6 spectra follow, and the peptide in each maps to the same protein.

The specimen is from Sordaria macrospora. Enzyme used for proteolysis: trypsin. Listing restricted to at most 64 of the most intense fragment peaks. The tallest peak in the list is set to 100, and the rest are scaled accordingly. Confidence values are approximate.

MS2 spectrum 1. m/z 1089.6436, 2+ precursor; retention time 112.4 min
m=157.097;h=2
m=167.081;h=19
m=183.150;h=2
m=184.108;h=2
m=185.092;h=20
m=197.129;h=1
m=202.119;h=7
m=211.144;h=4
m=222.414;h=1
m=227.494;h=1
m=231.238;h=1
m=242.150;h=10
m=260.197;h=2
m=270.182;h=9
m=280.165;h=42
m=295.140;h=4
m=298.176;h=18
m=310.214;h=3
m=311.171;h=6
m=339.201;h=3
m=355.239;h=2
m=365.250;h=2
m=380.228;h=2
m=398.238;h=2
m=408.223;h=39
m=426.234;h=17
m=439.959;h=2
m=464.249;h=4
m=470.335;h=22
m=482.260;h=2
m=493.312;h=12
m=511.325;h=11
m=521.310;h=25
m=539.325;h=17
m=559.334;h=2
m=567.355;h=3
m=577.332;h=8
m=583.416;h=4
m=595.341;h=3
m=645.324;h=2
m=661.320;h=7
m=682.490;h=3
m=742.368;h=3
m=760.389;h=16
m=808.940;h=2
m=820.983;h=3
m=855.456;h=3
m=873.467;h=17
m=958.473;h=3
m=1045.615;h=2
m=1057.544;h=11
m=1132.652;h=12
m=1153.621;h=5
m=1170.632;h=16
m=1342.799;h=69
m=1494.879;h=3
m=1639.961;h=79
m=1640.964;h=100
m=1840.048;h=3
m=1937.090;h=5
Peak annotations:
157.097  internal PS-CO
167.081  internal PS-H2O
183.150  internal IP-CO
185.092  internal PS
211.144  internal IP
242.150  b3
260.197  y2
280.165  internal IPS-H2O
298.176  internal IPS
310.214  internal VLP
339.201  b4
398.238  a5
408.223  b5-H2O
426.234  b5
470.335  y4
482.260  internal PSIPS
511.325  a6
521.310  b6-H2O
539.325  b6
583.416  y5
595.341  internal PSIPSI
661.320  internal PISYAE
682.490  y6
1045.615  y9
1132.652  y10
1342.799  y12
1639.961  y15
1640.964  y15 iso1
1840.048  y17
Top candidate: GAIPSIPSIPISYAEVLPILK 99%

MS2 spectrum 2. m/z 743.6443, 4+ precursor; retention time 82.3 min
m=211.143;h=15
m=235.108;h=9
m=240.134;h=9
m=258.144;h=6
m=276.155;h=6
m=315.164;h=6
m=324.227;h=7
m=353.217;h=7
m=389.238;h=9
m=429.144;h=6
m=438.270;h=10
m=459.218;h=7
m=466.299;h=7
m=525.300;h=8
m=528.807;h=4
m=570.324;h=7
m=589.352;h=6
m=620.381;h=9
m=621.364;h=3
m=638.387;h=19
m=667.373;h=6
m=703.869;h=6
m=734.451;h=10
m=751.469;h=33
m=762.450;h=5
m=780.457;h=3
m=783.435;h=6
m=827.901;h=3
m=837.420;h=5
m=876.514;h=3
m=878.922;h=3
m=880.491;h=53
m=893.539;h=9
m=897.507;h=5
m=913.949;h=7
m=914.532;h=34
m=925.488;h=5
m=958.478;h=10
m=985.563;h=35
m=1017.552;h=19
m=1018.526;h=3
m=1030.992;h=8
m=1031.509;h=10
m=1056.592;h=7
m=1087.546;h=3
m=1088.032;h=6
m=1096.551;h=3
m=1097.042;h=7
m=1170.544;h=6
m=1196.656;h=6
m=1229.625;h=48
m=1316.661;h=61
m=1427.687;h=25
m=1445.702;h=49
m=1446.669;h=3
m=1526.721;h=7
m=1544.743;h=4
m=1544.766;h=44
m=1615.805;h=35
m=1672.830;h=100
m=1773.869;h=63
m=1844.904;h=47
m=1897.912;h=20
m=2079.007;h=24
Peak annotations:
211.143  internal PL
235.108  internal YA
240.134  b3
258.144  y2-H2O
276.155  y2
315.164  internal LNS
324.227  internal PLL
353.217  b4
389.238  y3
438.270  internal PLLN
466.299  b5
525.300  internal PLLNS
589.352  y5
638.387  internal PLLNSI
667.373  b7
762.450  b8-H2O
780.457  b8
783.435  y7
827.901  y16-H2O++
876.514  b9-NH3
878.922  y17-NH3++
880.491  y8
893.539  b9
913.949  y18-H2O++
958.478  y19++
1017.552  y9
1030.992  y20-H2O++
1031.509  y20-NH3++
1056.592  b10
1087.546  y21-H2O++
1088.032  y21-NH3++
1096.551  y21++
1229.625  y11
1316.661  y12
1427.687  y13-H2O
1445.702  y13
1544.766  y14
1615.805  y15
1672.830  y16
1773.869  y17
1844.904  y18
1897.912  y19-H2O
2079.007  y20
Top candidate: AAPLLNSIIYAATGAVESPDHPGHSILEK 99%

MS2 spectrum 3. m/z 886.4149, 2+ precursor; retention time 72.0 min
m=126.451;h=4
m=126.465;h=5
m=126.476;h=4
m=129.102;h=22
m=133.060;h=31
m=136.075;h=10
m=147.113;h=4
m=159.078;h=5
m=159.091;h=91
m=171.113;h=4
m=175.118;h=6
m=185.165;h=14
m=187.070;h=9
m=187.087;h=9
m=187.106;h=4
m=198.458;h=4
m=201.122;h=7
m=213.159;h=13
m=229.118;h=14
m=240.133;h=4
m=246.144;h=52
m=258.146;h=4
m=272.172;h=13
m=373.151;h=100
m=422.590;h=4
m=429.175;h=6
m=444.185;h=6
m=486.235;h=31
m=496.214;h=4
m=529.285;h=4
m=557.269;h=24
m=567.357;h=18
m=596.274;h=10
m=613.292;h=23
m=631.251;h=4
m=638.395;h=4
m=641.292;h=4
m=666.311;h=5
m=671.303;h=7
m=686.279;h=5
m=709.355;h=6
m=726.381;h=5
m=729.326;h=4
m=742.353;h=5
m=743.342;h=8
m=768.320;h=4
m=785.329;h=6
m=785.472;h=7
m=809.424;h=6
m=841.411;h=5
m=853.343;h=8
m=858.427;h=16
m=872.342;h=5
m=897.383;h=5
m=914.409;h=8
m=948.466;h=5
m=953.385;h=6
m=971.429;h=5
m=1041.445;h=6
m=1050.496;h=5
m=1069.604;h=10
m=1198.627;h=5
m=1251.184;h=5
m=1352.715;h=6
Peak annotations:
133.060  y1
159.078  a2
159.091  immonium W
171.113  internal AV
185.165  internal VL-CO
187.070  b2
213.159  internal VL
229.118  y2-NH3
240.133  internal SAV-H2O
246.144  y2
258.146  internal SAV
373.151  b3
486.235  b4
557.269  b5
596.274  b6-H2O
671.303  b7
742.353  b8
841.411  y9-NH3
858.427  y9
914.409  b10
Top candidate: DAWIAGGAGDPNSGSAVLN 99%

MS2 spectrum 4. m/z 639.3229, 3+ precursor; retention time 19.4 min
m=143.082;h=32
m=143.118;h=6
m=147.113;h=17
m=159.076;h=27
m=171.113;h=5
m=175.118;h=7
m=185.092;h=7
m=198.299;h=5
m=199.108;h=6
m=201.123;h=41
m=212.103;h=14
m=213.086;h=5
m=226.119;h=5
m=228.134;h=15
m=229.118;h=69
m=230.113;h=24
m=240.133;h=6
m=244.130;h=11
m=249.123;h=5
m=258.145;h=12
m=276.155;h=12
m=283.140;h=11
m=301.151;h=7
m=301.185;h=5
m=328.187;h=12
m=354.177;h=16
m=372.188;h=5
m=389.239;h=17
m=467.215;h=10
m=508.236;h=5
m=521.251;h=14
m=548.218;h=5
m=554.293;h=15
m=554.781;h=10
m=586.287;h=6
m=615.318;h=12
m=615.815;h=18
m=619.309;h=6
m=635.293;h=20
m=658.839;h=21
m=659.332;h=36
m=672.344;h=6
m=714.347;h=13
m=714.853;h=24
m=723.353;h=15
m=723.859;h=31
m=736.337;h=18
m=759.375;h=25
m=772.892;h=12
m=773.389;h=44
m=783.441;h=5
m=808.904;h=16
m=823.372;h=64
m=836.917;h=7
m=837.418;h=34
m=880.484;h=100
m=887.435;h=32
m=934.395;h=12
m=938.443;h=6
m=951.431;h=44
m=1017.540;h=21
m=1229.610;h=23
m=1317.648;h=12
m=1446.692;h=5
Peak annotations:
143.082  b2
147.113  y1
212.103  internal ATG-H2O
226.119  b3-H2O
228.134  internal GAV
230.113  internal ATG
244.130  b3
258.145  y2-H2O
276.155  y2
283.140  b4-H2O
301.151  b4
354.177  b5-H2O
372.188  b5
389.239  y3
615.318  y11++
658.839  y12++
714.347  y13-H2O++
723.353  y13++
772.892  y14++
783.441  y7
836.917  y16++
880.484  y8
887.435  y17++
1017.540  y9
Top candidate: AATGAVESPDHPGHSILEK 99%

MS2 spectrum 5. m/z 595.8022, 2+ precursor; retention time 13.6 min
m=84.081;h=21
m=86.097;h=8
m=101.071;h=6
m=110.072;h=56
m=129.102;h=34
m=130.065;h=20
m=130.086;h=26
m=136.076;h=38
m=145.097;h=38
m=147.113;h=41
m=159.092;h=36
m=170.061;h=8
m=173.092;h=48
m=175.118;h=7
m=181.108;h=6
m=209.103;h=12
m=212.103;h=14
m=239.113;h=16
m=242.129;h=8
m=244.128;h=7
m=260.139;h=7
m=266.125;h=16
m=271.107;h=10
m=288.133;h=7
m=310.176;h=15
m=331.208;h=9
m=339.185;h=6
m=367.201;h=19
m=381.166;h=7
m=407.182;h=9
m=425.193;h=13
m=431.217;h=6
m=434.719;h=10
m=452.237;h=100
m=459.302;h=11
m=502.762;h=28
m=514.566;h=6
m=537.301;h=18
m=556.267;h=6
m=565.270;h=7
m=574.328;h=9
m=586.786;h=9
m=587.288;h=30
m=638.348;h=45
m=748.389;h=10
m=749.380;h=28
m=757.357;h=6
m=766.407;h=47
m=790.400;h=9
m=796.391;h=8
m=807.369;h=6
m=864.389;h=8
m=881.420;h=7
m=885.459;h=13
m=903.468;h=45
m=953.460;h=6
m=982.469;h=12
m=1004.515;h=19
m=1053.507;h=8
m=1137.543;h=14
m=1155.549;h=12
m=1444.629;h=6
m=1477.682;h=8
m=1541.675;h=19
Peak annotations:
84.081  immonium K-NH3
86.097  immonium L/I
101.071  immonium Q
110.072  immonium H
129.102  y1-H2O
130.086  y1-NH3
136.076  immonium Y
147.113  y1
159.092  immonium W
239.113  internal TH
260.139  a2
266.125  internal HQ
288.133  b2
310.176  y2
367.201  y3
407.182  b3-H2O
425.193  b3
452.237  y8++
502.762  y9++
537.301  y5
587.288  p-NH3++
638.348  y6
748.389  y7-H2O
749.380  y7-NH3
766.407  y7
807.369  b7-NH3
864.389  b8-NH3
881.420  b8
885.459  y8-H2O
903.468  y8
1004.515  y9
Top candidate: WTHQTGLGYK 99%

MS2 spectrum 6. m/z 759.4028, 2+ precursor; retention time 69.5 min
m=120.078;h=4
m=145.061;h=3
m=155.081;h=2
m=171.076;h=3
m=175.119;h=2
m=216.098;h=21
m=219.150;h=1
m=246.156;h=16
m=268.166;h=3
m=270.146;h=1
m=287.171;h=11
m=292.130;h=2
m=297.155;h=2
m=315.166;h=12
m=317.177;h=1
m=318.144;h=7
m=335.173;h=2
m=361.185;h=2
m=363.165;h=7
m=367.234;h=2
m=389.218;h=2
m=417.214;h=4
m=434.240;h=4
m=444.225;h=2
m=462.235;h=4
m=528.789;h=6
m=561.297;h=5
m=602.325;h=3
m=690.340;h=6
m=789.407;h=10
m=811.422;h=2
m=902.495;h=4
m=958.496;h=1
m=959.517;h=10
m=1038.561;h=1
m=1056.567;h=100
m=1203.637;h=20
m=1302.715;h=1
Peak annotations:
145.061  b2
155.081  internal PG
175.119  y1
216.098  b3
246.156  y2
268.166  internal PGL
287.171  a4
297.155  b4-H2O
315.166  b4
361.185  y3
367.234  internal PGLV
434.240  a5
444.225  b5-H2O
462.235  b5
528.789  y10++
561.297  y5
602.325  y11++
690.340  y6
789.407  y7
902.495  y8
959.517  y9
1038.561  y10-H2O
1056.567  y10
1203.637  y11
1302.715  y12
Top candidate: SGAVFPGLVESIDAR 99%

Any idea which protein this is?
Uncharacterized protein (SMACR_02840, A0A8S8ZV32).

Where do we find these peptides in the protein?
GAIPSIPSIPISYAEVLPILK (314-334), WTHQTGLGYK (350-359), DAWIAGGAGDPNSGSAVLN (410-428), AAPLLNSIIYAATGAVESPDHPGHSILEK (497-525), AATGAVESPDHPGHSILEK (507-525), SGAVFPGLVESIDAR (769-783).

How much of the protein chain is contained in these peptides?
covered=94; length=806 residues; coverage=12%